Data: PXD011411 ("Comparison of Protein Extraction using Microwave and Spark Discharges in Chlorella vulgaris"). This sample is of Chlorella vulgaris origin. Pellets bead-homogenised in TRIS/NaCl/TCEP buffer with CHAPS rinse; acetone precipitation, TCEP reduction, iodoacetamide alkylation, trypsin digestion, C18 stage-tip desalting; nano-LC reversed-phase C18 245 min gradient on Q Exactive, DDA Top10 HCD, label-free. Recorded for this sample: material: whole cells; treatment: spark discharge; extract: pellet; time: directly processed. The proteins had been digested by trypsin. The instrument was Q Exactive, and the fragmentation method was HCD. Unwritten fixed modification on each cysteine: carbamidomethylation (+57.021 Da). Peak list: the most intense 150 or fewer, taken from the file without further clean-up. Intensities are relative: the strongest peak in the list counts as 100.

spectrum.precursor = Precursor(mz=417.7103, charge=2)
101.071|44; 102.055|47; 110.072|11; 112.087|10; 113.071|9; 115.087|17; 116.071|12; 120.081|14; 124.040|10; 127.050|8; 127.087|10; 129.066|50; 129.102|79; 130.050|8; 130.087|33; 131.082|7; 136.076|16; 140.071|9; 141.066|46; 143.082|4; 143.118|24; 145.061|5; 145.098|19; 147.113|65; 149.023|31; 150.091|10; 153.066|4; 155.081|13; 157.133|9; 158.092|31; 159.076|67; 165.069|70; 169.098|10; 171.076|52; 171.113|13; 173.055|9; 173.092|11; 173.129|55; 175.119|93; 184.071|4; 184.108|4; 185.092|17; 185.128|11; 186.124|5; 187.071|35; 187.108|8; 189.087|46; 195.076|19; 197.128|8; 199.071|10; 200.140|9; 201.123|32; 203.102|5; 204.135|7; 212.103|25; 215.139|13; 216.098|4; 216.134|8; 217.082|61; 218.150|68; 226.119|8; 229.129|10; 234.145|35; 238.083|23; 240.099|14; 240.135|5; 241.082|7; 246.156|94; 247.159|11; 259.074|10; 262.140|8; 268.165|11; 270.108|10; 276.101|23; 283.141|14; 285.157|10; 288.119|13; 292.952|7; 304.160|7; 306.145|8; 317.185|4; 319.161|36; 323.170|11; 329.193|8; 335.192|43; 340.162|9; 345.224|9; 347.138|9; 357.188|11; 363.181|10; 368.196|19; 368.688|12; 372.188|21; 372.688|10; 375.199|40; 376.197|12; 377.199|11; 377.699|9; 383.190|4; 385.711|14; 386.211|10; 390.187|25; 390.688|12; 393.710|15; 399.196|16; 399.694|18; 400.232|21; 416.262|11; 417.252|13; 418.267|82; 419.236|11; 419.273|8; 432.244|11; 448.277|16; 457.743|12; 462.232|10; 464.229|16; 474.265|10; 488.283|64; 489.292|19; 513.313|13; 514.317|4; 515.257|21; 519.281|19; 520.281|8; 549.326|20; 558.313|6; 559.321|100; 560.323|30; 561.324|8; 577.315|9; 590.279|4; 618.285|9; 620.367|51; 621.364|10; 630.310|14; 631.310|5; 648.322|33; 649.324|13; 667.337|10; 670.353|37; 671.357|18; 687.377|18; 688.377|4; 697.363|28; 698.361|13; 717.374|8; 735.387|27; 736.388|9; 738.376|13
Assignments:
* 175.119 = y1
* 246.156 = y2
* 375.199 = y3
* 488.283 = y4
* 559.321 = y5
* 687.377 = y6
* 276.101 = b2
* 347.138 = b3
* 158.092 = y1-17
* 229.129 = y2-17
* 357.188 = y3-18
* 670.353 = y6-17
* 212.103 = b2-64
* 259.074 = b2-17
* 283.141 = b3-64
* 385.711 = prec-64(2+)
* 101.071 = imm(Q)
* 102.055 = imm(E)
* 112.087 = imm(R-17)
* 247.159 = y2 13C
* 386.211 = prec-64(2+) 13C
* 560.323 = y5 13C
* 561.324 = y5 13C2
* 671.357 = y6-17 13C
* 688.377 = y6 13C
Top candidate: M(ox)QALEAR
Probability: 99%
PTMs: oxidation on M1; Formula: C33H59N11O12S; Monoisotopic mass: 833.4065 Da; Explained intensity: 26%; Cleavages seen: 6 of 6; Residues whose order the peaks leave open: none